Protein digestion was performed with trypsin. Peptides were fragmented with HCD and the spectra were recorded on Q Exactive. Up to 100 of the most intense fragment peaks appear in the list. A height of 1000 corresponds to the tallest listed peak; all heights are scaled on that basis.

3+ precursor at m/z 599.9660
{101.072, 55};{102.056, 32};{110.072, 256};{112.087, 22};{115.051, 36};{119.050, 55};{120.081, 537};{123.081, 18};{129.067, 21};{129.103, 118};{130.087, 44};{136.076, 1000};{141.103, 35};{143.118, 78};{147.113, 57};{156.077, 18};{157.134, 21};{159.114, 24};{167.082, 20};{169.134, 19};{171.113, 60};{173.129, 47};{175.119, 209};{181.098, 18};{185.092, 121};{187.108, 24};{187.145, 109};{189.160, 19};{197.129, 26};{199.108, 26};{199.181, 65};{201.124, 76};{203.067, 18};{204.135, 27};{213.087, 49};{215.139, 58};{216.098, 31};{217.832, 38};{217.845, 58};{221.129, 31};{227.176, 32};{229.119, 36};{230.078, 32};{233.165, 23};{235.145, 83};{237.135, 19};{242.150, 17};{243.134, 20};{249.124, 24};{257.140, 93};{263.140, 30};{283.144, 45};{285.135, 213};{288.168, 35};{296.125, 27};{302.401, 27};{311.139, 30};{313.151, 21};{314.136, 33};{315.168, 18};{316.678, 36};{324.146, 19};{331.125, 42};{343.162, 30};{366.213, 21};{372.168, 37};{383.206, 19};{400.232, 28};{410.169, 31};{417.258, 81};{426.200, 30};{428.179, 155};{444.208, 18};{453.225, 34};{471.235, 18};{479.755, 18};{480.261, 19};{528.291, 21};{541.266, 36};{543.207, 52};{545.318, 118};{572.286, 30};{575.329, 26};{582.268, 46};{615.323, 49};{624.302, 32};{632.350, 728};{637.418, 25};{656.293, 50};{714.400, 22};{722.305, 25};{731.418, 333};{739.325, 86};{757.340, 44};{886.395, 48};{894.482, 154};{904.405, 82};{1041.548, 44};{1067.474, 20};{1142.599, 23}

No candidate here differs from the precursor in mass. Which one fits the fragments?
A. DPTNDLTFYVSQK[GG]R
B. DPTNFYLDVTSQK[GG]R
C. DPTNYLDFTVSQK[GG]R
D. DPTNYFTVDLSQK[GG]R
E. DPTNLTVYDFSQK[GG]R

DPTNDLTFYVSQK[GG]R (A). b and y ion matches: 18 for A, 8 for B, 11 for C, 9 for D and 9 for E.

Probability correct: 99%
Fragment assignments:
175.119  y1
417.258  y2
545.318  y3
632.350  y4
316.678  y4(2+)
731.418  y5
366.213  y5(2+)
894.482  y6
1041.548  y7
1142.599  y8
213.087  b2
314.136  b3
428.179  b4
543.207  b5
656.293  b6
757.340  b7
904.405  b8
1067.474  b9
400.232  y2-NH3
528.291  y3-NH3
615.323  y4-NH3
296.125  b3-H2O
410.169  b4-H2O
739.325  b7-H2O
886.395  b8-H2O
185.092  a2
159.114  int. VS-CO
171.113  int. PT-CO
181.098  int. PT-H2O
187.108  int. VS
187.145  int. LT-CO
197.129  int. LT-H2O
199.108  int. PT
201.124  int. DL-CO
215.139  int. LT
216.098  int. TN
221.129  int. TF-CO
229.119  int. DL
230.078  int. ND
235.145  int. YV-CO
249.124  int. TF
263.140  int. YV
283.144  int. FY-CO
311.139  int. FY
313.151  int. PTN
315.168  int. VSQ
331.125  int. TND
343.162  int. NDL
444.208  int. TNDL
541.266  int. PTNDL
101.072  Q immonium
112.087  R-NH3 immonium
120.081  F immonium
136.076  Y immonium